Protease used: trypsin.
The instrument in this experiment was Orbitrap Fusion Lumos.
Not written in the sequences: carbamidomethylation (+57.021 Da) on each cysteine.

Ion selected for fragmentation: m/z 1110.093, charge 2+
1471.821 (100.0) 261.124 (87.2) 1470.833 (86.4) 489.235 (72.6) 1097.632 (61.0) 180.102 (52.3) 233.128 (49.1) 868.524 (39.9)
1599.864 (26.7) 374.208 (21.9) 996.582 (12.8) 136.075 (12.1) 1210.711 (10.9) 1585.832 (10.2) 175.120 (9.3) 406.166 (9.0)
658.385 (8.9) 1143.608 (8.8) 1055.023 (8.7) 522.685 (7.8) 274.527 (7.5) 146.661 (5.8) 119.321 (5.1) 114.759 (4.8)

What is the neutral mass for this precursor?
It comes to 2218.171 Da, via (m/z − 1.00728) × 2.

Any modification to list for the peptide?
Yes. On the peptide: oxidation on M2.

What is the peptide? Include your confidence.
1) LM[+15.9949]PYLDPYITQPIIQIER (confidence 99%)

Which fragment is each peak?
261.124: b2; 1470.833: y12; 489.235: int(PYLD); 1097.632: y9; 233.128: a2; 868.524: y7; 374.208: int(PYL); 996.582: y8; 136.075: imm(Y); 1210.711: y10; 1585.832: y13; 175.120: y1; 658.385: y5